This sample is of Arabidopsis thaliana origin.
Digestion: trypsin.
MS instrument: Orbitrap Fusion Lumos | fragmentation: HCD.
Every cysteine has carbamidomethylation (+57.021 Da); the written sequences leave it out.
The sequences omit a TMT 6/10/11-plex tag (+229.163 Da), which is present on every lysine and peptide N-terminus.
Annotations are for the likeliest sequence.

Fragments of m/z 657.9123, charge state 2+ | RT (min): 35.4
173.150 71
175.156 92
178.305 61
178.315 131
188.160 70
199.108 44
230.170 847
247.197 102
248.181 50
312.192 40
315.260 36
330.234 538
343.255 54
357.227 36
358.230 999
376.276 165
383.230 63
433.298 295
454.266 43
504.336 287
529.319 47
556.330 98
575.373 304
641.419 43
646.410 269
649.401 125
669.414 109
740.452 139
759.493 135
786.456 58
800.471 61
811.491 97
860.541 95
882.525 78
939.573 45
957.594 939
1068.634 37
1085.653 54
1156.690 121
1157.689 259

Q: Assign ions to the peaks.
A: 358.230 (b(1)+) | 957.594 (y(8)+) | 230.170 (cleaved tag) | 330.234 (a(1)+) | 575.373 (y(4)+) | 433.298 (y(2)+) | 504.336 (y(3)+) | 646.410 (y(5)+) | 376.276 (y(1)+) | 740.452 (b(5)+) | 759.493 (y(6)+) | 649.401 (precursor-NH3++) | 669.414 (b(4)+) | 556.330 (b(3)+) | 811.491 (b(6)+) | 860.541 (y(7)+) | 882.525 (b(7)+) | 383.230 (internal PTLA) | 199.108 (internal PT) | 641.419 (a(4)+) | 454.266 (internal PTLAA) | 312.192 (internal PTL)

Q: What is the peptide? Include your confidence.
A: QPTLAAAGK, probability 99%

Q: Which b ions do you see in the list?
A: b1, b3, b4, b5, b6 and b7.